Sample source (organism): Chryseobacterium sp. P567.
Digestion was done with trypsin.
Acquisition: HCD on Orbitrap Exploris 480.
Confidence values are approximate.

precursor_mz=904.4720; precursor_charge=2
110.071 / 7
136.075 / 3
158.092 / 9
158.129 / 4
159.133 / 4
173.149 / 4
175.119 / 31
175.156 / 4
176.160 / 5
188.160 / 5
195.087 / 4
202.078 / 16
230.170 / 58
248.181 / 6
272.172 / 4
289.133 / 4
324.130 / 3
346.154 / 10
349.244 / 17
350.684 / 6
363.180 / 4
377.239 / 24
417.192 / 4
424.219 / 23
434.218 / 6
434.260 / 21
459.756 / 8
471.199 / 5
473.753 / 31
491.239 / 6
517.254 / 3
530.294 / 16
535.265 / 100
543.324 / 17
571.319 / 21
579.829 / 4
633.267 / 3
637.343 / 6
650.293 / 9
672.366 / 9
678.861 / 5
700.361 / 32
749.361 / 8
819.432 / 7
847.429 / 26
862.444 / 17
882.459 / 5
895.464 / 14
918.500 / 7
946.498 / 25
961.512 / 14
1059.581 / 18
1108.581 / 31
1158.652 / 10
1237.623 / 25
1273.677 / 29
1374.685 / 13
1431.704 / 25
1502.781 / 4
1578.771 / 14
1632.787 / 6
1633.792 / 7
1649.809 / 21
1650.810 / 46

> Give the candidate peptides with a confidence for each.
(tmt)-FGHEFVLVDTAGMR (99%)

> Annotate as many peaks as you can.
imm H = 110.071 | y1-NH3 = 158.092 | y1 = 175.119 | internal GH = 195.087 | cleaved tag = 230.170 | y2-NH3 = 289.133 | internal GHE = 324.130 | y3-NH3 = 346.154 | a1 = 349.244 | y3 = 363.180 | b1 = 377.239 | y4-NH3 = 417.192 | y4 = 434.218 | b2 = 434.260 | internal GHEF = 471.199 | y5-H2O = 517.254 | b7^2 = 530.294 | y5 = 535.265 | a3 = 543.324 | b3 = 571.319 | b8^2 = 579.829 | y6-NH3 = 633.267 | b9^2 = 637.343 | y6 = 650.293 | a4 = 672.366 | b10-H2O^2 = 678.861 | b4 = 700.361 | y7 = 749.361 | a5 = 819.432 | b5 = 847.429 | y8 = 862.444 | precursor-H2O^2 = 895.464 | a6 = 918.500 | b6 = 946.498 | y9 = 961.512 | b7 = 1059.581 | y10 = 1108.581 | b8 = 1158.652 | y11 = 1237.623 | b9 = 1273.677 | y12 = 1374.685 | y13 = 1431.704 | b12 = 1502.781

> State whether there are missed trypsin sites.
No site was missed.

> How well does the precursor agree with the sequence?
From the calculated m/z, 904.4718, an error of +0.3 ppm follows.

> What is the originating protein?
GTPase Der (der, A0A3G5Z0D3, Chryseobacterium indologenes), residues 221 to 234; it is shared, with other genes numbering 1.